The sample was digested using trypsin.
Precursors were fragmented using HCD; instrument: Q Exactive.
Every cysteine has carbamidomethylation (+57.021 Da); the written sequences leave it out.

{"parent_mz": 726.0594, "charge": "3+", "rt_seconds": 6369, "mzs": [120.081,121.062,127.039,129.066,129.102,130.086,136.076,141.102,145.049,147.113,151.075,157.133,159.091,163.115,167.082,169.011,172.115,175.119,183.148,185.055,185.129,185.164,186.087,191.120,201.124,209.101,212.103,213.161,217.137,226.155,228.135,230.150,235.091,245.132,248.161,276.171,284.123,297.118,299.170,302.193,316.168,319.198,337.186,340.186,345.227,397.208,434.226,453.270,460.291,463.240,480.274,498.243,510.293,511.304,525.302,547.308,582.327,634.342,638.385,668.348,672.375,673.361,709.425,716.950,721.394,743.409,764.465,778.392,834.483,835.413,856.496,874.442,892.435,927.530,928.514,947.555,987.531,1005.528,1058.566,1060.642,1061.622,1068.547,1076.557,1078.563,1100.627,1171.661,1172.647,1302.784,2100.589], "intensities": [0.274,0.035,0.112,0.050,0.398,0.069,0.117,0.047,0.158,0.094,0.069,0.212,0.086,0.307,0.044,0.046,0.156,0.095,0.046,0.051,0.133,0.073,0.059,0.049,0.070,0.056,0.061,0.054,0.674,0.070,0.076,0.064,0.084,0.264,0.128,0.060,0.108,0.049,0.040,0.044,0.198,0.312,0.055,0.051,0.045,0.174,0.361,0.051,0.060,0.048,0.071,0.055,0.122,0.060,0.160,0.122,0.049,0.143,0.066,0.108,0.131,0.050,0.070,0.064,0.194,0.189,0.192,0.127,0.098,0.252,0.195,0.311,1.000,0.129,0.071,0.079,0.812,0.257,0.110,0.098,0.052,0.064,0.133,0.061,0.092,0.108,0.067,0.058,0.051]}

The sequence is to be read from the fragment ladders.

For precursor m/z 726.0594 and charge 3+: neutral mass 2175.156 Da.

From the C-terminus, the y series, with water plus one proton (19.018) as its origin:
y1 147.113: +128.095 = K
y2 248.161: +101.048 = T
y3 319.198: +71.037 = A
y4 434.226: +115.028 = D
y5 547.308: +113.082 = L/I
y6 634.342: +87.034 = S
y8 778.392: +144.050 = maybe G + S; order not shown
y9 835.413: +57.021 = G
y10 892.435: +57.022 = G
y11 1005.528: +113.093 = L/I
y12 1076.557: +71.029 = A
Step from the last y ion to MH+: 1099.61 = a stretch of undetermined residues

Start at 1.007 (a proton) and follow the b series from the N-terminus:
b2 245.132: +244.125 = maybe F + P, or L/I + M; order not shown
b3 316.168: +71.036 = A
b4 463.240: +147.072 = F
b 874.442: +411.202 = a stretch of undetermined residues
b 987.531: +113.089 = L/I
b 1100.627: +113.096 = L/I
b 1171.661: +71.034 = A

From these steps alone: [gap 244.125]AF[gap 411.202]LLALGG[gap 144.050]SLDATK. Each L may be isoleucine.

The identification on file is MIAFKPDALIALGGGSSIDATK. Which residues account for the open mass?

MI accounts for the 244.125 gap (calc. 244.125).
KPDA accounts for the 411.202 gap (calc. 411.212).
GS accounts for the 144.050 gap (calc. 144.053).
Calculated mass 2175.161 Da; observed 2175.156 Da.

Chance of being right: 99%
Peak labels:
120.08: imm(F)
129.10: y1-H2O
130.09: y1-NH3
147.11: y1
157.13: int(IA-CO)
185.13: int(IA)
201.12: int(SI)
209.10: y4-NH3 2+
217.14: a2
226.16: int(KP)
228.14: int(LGG)
230.15: y2-H2O
245.13: b2
248.16: y2
276.17: int(FK)
284.12: int(PDA)
299.17: int(ALGG)
316.17: b3
319.20: y3
397.21: int(PDAL)
434.23: y4
460.29: int(IAFK)
463.24: b4
510.29: int(PDALI)
547.31: y5
634.34: y6
778.39: y8
835.41: y9
874.44: b8
892.44: y10
987.53: b9
1005.53: y11
1076.56: y12
1100.63: b10
1171.66: b11